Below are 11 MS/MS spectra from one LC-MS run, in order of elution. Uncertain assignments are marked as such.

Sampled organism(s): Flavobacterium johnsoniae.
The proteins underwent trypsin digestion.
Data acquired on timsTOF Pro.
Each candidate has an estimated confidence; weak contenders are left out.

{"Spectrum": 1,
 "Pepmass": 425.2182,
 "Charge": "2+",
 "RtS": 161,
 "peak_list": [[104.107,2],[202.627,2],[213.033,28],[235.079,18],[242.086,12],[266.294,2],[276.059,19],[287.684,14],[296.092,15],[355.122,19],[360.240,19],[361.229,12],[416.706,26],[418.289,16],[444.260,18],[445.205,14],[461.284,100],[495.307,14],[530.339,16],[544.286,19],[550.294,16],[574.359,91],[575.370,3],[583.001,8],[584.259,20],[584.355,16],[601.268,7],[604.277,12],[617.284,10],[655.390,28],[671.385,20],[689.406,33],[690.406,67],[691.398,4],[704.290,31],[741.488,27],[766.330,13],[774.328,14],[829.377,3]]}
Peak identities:
- y4, 461.284
- y5, 574.359
- y6, 689.406
- prec-NH3++, 416.706
- y6-H2O, 671.385
- y3, 360.240
- y4-NH3, 444.260
- y5++, 287.684
Proposed peptide: C[Carbamidomethyl]DLTGKR, 95%
Theoretical neutral mass: 848.4174 Da | Error: +5.2 ppm | Precursor neutral mass: 848.422 Da

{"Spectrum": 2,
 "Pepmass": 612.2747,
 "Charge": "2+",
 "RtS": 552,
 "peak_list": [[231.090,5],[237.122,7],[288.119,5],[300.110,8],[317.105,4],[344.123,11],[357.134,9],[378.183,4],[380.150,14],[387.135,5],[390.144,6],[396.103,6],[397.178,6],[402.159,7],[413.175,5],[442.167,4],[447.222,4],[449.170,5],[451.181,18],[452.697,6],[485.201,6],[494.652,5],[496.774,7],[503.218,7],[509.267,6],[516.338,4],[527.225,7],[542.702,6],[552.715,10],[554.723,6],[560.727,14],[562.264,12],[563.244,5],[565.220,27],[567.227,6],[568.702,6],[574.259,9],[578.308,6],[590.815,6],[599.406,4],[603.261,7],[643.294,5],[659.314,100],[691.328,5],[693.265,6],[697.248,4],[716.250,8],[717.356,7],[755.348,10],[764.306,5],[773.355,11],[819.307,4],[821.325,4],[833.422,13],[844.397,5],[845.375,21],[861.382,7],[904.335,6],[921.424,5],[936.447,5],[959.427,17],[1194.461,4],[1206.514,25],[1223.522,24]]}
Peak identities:
- y6, 659.314
- b5, 565.220
- b4, 451.181
- y9, 959.427
- b3, 380.150
- y5, 562.264
- y7, 773.355
- y7-H2O, 755.348
- a2, 237.122
- prec-H2O++, 603.261
- internal-PN[Deamidated]GNT, 485.201
- internal-TDA, 288.119
- y8, 844.397
- y7-H2O++, 378.183
Proposed peptide: YTDANPN[Deamidated]GNTR, 75%; YTDANPNGN[Deamidated]TR, 10%
Precursor neutral mass: 1222.535 Da

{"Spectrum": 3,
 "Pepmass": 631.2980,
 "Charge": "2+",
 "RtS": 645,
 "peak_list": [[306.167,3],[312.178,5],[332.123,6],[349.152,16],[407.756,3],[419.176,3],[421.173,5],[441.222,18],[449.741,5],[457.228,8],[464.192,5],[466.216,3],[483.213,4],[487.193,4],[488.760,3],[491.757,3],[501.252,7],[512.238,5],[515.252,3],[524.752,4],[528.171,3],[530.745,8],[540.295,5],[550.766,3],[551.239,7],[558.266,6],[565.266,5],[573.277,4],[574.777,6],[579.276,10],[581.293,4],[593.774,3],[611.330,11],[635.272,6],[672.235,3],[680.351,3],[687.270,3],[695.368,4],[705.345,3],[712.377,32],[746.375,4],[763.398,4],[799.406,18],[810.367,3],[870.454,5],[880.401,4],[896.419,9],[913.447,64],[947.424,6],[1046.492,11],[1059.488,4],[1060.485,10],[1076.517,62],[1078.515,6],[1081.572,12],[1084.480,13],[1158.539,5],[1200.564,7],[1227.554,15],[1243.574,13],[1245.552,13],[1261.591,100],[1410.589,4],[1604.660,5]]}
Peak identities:
- prec, 1261.591
- y8, 913.447
- y9, 1076.517
- y6, 712.377
- y3, 441.222
- y7, 799.406
- b3, 349.152
- y5, 611.330
- y8-NH3, 896.419
- y8++, 457.228
- b3-NH3, 332.123
- y2, 312.178
- y10-H2O++, 565.266
- y4, 540.295
- y9-NH3, 1059.488
- y5++, 306.167
Proposed peptide: NAYNSTAVEHR, 99%
Theoretical neutral mass: 1260.5847 Da | Error: -2.6 ppm | Precursor neutral mass: 1260.581 Da

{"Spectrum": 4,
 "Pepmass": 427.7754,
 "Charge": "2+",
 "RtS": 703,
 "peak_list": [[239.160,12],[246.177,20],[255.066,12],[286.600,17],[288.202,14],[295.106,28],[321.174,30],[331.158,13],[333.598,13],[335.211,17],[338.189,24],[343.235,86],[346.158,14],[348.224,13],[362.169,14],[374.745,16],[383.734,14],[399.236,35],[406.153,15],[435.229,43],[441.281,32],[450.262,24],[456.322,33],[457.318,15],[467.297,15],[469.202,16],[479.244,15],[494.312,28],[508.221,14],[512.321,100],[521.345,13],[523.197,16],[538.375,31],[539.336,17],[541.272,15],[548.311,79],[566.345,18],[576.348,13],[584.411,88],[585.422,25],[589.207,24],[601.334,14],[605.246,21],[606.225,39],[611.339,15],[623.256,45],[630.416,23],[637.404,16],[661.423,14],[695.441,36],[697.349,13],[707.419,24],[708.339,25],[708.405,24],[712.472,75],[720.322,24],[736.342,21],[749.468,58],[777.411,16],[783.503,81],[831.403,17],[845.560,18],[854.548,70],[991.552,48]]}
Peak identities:
- b5, 512.321
- y5, 584.411
- y3, 343.235
- y7, 783.503
- y6, 712.472
- prec, 854.548
- y6-NH3, 695.441
- b4, 399.236
- y4, 456.322
- internal-AQKL, 441.281
- b5-H2O, 494.312
- y2, 246.177
- internal-QKLP, 467.297
- y6-NH3++, 348.224
Proposed peptide: AAQKLPVK, 99%
Theoretical neutral mass: 853.5385 Da | Error: -2.7 ppm | Precursor neutral mass: 853.536 Da

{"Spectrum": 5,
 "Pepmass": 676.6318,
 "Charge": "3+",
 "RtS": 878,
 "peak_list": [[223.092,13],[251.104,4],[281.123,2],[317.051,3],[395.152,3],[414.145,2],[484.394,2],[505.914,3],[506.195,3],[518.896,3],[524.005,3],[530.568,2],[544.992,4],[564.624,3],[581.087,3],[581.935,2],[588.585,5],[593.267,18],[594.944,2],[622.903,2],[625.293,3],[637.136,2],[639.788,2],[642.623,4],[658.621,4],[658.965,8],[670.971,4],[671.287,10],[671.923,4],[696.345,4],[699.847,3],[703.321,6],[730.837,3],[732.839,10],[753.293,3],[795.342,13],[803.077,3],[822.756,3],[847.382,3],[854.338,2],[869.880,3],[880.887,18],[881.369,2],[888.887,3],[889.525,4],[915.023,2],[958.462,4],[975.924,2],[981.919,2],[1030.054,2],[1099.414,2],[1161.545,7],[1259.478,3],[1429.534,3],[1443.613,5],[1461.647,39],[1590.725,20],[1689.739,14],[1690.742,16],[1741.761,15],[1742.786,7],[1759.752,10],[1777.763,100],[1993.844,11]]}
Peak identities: -
Proposed peptide: no reliable match
Precursor neutral mass: 2026.874 Da

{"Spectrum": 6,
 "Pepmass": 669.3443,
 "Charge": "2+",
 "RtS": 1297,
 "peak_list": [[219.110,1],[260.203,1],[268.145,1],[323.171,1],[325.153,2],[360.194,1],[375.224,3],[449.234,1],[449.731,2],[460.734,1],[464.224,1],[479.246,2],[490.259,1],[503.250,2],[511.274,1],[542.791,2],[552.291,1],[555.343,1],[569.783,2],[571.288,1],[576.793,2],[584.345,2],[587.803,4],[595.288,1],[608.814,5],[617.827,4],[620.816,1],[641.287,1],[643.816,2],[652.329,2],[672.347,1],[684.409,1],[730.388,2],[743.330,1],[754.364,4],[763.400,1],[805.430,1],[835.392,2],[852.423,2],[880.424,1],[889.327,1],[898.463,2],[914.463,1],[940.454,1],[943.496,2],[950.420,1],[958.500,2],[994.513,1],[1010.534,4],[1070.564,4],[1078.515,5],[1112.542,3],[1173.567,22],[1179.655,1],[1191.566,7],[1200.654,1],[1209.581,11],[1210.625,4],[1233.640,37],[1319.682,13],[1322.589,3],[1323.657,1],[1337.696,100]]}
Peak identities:
- prec, 1337.696
- b11-H2O, 1173.567
- y11, 1209.581
- b11, 1191.566
- b10, 1078.515
- y6, 754.364
- y10, 1112.542
- y3, 375.224
- b6, 584.345
- y4, 490.259
Proposed peptide: KPGSTITYDDLK, 90%
Theoretical neutral mass: 1336.6874 Da | Error: -10.0 ppm | Precursor neutral mass: 1336.674 Da

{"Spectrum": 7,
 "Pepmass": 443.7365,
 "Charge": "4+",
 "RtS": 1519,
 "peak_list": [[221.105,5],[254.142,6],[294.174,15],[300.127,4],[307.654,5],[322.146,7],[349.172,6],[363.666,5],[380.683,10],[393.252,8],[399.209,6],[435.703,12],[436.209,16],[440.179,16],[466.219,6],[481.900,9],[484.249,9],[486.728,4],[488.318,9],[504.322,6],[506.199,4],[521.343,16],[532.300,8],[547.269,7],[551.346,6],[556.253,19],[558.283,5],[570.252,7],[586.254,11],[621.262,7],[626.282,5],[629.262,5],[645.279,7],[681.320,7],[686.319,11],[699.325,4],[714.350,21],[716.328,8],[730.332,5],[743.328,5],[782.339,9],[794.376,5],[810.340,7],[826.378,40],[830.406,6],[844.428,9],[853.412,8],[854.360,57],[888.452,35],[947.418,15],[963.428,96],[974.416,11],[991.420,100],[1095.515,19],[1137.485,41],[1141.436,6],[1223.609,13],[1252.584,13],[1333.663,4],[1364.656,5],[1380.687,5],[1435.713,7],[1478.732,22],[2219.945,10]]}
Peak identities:
- b8, 991.420
- a8, 963.428
- b7, 854.360
- b12, 1478.732
- b4-H2O, 440.179
- y4, 521.343
- internal-FLKV, 488.318
- y3, 393.252
- b6, 743.328
- b10++, 626.282
Proposed peptide: QAEEERE[Dehydrated]HFLKVFK, 20%; QAEEE[Dehydrated]REHFLKVFK, 5%; QAE[Dehydrated]EEREHFLKVFK, 5%; QAEE[Dehydrated]EREHFLKVFK, 5%
Precursor neutral mass: 1770.917 Da

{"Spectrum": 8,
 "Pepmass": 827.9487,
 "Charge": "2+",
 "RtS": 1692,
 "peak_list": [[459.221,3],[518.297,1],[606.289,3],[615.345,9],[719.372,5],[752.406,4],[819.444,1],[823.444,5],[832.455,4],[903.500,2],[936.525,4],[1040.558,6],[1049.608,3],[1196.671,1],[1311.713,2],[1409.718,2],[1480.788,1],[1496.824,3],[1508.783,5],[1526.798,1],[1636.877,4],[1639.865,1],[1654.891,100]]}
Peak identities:
- prec, 1654.891
- y6, 615.345
- b10, 1040.558
- b7, 719.372
- y8, 823.444
- b15, 1508.783
- y7, 752.406
- y9, 936.525
- b8, 832.455
- y14, 1496.824
- b5, 459.221
- b6, 606.289
- y10, 1049.608
- b9, 903.500
- b14, 1409.718
- y12, 1311.713
- a15, 1480.788
- y11, 1196.671
- prec-NH3++, 819.444
- y5, 518.297
Proposed peptide: TGGKDFIIAHPSANVK, 99%
Theoretical neutral mass: 1653.8839 Da | Error: -0.6 ppm | Precursor neutral mass: 1653.883 Da

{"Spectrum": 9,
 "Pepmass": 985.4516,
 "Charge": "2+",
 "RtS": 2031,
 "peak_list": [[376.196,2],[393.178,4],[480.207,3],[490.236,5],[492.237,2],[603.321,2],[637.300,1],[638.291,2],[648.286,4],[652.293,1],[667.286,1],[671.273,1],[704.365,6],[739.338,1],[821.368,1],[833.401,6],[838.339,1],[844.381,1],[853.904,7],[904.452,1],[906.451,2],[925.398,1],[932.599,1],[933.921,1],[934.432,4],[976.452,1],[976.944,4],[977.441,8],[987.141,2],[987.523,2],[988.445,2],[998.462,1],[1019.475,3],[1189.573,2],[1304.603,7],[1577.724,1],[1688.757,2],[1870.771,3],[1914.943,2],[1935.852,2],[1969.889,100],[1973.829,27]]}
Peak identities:
- prec, 1969.889
- y12, 1304.603
- y6, 704.365
- y7, 833.401
- y4, 490.236
- b3, 393.178
- b5-H2O, 648.286
- prec-NH3++, 976.944
- y9, 1019.475
- b4, 480.207
- y11, 1189.573
- y5, 603.321
- y15-NH3, 1688.757
- y3, 376.196
- b7, 838.339
- prec-H2O++, 976.452
- y8, 904.452
- y15-H2O++, 844.381
- y14, 1577.724
Proposed peptide: TYQSWN[Deamidated]GIDAETLNSNR, 99%
Theoretical neutral mass: 1968.8813 Da | Error: +3.7 ppm | Precursor neutral mass: 1968.889 Da

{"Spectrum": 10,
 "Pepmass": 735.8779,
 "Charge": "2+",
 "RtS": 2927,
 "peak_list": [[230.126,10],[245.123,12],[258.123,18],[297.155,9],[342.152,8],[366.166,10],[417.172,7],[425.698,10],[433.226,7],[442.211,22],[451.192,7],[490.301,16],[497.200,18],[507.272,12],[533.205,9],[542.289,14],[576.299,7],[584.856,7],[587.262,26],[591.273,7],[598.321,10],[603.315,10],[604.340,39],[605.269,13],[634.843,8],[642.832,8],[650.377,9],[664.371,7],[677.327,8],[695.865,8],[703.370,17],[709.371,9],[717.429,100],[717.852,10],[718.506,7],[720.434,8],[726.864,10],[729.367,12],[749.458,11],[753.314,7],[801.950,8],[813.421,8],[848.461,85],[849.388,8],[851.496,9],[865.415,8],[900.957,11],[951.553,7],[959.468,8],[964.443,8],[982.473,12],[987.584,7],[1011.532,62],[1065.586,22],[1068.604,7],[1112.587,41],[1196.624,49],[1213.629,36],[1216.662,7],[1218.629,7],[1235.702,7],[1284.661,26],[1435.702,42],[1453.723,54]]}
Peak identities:
- y6, 717.429
- y7, 848.461
- y8, 1011.532
- y9, 1112.587
- y5, 604.340
- y10, 1213.629
- y11, 1284.661
- b4-H2O, 442.211
- b2, 258.123
- y4, 490.301
- b5-H2O, 605.269
- prec-H2O++, 726.864
- internal-TTY, 366.166
- a2, 230.126
- y10-H2O++, 598.321
- b7-H2O, 849.388
- y11++, 642.832
Proposed peptide: WATTYMINPFVK, 99%
Theoretical neutral mass: 1469.7377 Da | Error: +2.4 ppm | Precursor neutral mass: 1469.741 Da

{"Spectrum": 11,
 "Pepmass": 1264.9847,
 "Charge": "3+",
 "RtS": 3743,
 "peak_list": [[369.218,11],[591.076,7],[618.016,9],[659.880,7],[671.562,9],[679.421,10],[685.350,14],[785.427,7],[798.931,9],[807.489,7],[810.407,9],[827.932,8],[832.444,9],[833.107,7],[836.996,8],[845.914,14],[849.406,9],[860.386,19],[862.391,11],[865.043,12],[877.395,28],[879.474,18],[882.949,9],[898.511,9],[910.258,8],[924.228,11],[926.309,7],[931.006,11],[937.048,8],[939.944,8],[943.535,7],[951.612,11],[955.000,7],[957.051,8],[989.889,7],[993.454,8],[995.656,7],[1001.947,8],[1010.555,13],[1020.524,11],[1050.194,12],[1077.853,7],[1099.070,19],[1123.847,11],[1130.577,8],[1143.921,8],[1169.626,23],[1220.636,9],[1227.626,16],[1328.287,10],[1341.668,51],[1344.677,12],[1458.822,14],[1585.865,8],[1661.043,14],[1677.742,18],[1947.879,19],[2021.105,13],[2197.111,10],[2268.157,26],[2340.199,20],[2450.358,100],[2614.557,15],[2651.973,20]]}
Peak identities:
- y13, 1341.668
- b9, 877.395
- b23, 2268.157
- b9-NH3, 860.386
- y9, 879.474
- y20++, 1010.555
- y27-H2O++, 1344.677
- b22, 2197.111
- y16++, 798.931
Proposed peptide: NDSGTFAALPLTLTN[Deamidated]GAQPVNLAAIPYTTYGGLVAGDK, 30%; N[Deamidated]DSGTFAALPLTLTNGAQPVNLAAIPYTTYGGLVAGDK, 5%
Precursor neutral mass: 3791.932 Da